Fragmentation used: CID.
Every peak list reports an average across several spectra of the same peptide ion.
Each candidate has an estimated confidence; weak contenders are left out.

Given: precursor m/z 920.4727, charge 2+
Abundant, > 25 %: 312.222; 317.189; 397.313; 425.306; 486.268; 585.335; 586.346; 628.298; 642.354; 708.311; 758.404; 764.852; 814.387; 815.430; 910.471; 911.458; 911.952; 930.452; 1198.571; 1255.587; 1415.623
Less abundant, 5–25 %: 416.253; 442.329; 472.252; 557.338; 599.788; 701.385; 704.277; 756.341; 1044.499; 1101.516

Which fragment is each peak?
317.189: y3 +AAR
416.253: y4 +V
701.385: y7 +DGL
758.404: y8 +G
815.430: y9 +G
930.452: y10 +N(deam)
1044.499: y11 +N
1101.516: y12 +G
1198.571: y13 +P
599.788: y13++
1255.587: y14 +G
628.298: y14++
1415.623: y15 +C(cam)
708.311: y15++
764.852: y16++ +I
814.387: y17++ +V
312.222: b3 +VLV
425.306: b4 +I
585.335: b5 +C(cam)
642.354: b6 +G
910.471: b9 +PGN
756.341: y16-NH3++
397.313: a4
557.338: a5
911.458: p-H2O++
911.952: p-NH3++
486.268: int. LVIC(cam)
586.346: b5 iso1

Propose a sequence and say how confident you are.
VLVIC(cam)GPGNN(deam)GGDGLVAAR (confidence 98%)

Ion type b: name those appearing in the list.
b3, b4, b5, b6 and b9.

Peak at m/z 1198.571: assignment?
You are looking at y13 at m/z 1198.571, which corresponds to the last 13 residues (PGNNGGDGLVAAR), charge 1+.

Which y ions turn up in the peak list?
y3, y4, y7, y8, y9, y10, y11, y12, y13, y14, y15, y16 and y17.